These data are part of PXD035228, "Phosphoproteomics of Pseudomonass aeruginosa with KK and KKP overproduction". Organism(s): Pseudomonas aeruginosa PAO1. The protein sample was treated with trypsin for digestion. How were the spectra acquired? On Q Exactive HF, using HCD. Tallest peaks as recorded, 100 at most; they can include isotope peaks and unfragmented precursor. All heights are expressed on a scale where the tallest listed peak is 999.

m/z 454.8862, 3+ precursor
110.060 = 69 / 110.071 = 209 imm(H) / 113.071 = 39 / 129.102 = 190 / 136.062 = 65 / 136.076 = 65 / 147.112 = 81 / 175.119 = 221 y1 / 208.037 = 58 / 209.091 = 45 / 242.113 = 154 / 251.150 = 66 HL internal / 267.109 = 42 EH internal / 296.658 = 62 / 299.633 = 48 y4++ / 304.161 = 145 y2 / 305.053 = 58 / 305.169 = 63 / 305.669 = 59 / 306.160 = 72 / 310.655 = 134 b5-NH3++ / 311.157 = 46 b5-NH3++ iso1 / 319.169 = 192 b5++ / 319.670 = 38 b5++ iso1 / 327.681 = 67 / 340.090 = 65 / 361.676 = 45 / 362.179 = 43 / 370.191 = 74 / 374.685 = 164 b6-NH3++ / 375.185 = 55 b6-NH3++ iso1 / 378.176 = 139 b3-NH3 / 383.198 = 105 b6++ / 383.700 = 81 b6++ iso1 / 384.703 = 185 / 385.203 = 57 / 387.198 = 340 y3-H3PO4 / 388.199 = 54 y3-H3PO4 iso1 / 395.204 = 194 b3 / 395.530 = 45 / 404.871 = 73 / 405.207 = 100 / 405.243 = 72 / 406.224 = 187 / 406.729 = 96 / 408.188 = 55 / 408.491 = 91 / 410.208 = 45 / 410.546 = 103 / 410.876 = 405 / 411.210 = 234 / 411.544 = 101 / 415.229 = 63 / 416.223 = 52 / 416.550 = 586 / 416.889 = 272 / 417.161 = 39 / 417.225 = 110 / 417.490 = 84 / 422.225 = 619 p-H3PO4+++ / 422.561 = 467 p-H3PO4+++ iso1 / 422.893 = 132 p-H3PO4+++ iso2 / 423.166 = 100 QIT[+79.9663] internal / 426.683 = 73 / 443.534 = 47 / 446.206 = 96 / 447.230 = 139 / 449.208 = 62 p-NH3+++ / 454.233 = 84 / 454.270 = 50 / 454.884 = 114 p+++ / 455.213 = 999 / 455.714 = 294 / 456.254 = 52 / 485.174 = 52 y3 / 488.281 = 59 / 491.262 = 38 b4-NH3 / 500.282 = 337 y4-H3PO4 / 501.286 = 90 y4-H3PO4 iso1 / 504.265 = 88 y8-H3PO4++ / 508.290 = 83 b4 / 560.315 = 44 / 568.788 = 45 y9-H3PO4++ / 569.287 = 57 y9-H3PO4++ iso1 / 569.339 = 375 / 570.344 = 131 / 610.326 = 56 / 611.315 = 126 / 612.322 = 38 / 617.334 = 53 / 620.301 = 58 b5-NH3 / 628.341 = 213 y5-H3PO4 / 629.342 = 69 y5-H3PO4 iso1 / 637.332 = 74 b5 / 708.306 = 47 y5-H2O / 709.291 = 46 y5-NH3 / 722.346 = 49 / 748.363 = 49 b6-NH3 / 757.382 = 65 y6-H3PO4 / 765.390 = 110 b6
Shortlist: {"KEHLEQIT[+79.9663]ER": 0.99}
Modified residues: phosphorylation on T8
Calculated mass: 1361.6340 Da
Precursor error: +2.0 ppm
Share of listed intensity explained: 42%
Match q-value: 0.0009
Source protein: Probable ClpA/B protease ATP binding subunit (PA0459, Q9I659)
Protein positions: 452-461
Order taken from the database: K1-H3